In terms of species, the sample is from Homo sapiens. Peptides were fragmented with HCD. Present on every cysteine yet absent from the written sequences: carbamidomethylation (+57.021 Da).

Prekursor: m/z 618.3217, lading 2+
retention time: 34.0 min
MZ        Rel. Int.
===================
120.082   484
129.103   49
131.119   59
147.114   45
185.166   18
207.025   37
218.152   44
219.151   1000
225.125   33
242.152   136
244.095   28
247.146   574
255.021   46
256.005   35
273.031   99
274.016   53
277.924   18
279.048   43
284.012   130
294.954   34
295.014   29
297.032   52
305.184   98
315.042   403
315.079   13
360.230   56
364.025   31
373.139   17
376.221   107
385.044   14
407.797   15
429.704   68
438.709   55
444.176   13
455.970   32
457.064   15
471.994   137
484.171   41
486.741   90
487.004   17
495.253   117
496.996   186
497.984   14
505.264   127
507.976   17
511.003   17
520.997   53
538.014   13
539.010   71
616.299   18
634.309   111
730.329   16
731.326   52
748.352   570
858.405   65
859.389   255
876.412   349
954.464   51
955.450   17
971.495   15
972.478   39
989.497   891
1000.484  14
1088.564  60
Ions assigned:
147.114,y1 +K
218.152,y2 +A
305.184,y3 +S
376.221,y4 +A
505.264,y5 +E
634.309,y6 +E
748.352,y7 +N
876.412,y8 +Q
438.709,y8(2+)
989.497,y9 +L
495.253,y9(2+)
1088.564,y10 +V
247.146,b2 +FV
360.230,b3 +L
129.103,y1-H2O
616.299,y6-H2O
731.326,y7-NH3
858.405,y8-H2O
859.389,y8-NH3
429.704,y8-H2O(2+)
972.478,y9-NH3
486.741,y9-NH3(2+)
1000.484,b9-H2O
219.151,a2
242.152,int LQ
244.095,int NE
373.139,int NEE
444.176,int NEEA
120.082,immonium F
Best match: FVLQNEEASAK
Confidence: secure
PTMs: none | Formula: C54H86N14O19 | Monoisotopic mass: 1234.6194 Da | Mass error: +7.7 ppm | Order not shown by the fragments: none